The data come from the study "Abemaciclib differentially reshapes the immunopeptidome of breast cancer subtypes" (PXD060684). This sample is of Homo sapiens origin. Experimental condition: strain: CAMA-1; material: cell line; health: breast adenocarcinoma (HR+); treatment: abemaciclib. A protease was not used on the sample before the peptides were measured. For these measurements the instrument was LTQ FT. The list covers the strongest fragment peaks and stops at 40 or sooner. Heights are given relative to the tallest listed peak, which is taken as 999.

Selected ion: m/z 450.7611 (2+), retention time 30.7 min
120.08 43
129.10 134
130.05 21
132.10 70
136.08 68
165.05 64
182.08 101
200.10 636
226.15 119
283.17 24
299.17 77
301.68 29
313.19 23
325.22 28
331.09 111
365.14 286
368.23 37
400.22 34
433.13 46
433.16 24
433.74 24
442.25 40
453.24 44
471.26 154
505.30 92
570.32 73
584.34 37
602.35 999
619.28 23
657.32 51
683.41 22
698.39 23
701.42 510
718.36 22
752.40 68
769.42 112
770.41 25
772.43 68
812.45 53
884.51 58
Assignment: AQVPKSSAL, probability 99%
Modifications: none
Elemental formula: C39H69N11O13
Error: +0.0 ppm
Explained intensity: 68%
Cleavages seen: 5 of 8
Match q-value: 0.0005
Source protein: Uncharacterized protein C11orf24 (C11orf24, Q96F05)
Location: 193-201
Observed mass: 899.508 Da
Explained peaks:
132.10 y1
200.10 b2
226.15 int(PK)
299.17 b3
301.68 y6^2
313.19 int(PKS)
325.22 int(VPK)
400.22 int(PKSS)
442.25 parent-NH3^2
471.26 int(PKSSA)
505.30 y5
584.34 y6-H2O
602.35 y6
683.41 y7-H2O
698.39 b7
701.42 y7
769.42 b8
812.45 y8-NH3